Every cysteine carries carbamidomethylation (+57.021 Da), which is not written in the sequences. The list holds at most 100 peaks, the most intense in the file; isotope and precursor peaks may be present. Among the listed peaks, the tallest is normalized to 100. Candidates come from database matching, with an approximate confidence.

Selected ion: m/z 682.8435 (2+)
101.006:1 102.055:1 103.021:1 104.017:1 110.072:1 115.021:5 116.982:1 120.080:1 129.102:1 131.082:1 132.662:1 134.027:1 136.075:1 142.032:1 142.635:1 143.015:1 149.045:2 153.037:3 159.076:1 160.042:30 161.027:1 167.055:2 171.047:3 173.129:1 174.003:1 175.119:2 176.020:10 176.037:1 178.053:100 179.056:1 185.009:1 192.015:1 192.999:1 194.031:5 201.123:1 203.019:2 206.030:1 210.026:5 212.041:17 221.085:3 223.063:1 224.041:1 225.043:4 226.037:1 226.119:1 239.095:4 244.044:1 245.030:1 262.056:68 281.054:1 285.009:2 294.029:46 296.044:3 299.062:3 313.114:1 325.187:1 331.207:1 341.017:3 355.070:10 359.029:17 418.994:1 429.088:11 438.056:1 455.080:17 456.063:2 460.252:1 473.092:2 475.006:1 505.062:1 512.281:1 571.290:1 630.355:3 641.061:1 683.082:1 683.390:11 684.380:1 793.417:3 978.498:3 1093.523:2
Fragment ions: y1 = 175.119 | y2 = 331.207 | y3 = 460.252 | y5 = 630.355 | y6 = 793.417 | y8 = 978.498 | y9 = 1093.523 | b2 = 159.076 | a2 = 131.082 | immonium E = 102.055 | immonium Y = 136.075
Candidate: ASLDGQYGLEK[Formyl]R
Probability correct: 40%
Also possible: none of these (confidence 60%)
Neutral mass: 1363.672 Da

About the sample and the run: The protein sample was treated with trypsin for digestion. Analysis was carried out on Orbitrap Fusion. Charge deconvolution was applied to those fragments whose charge was readable.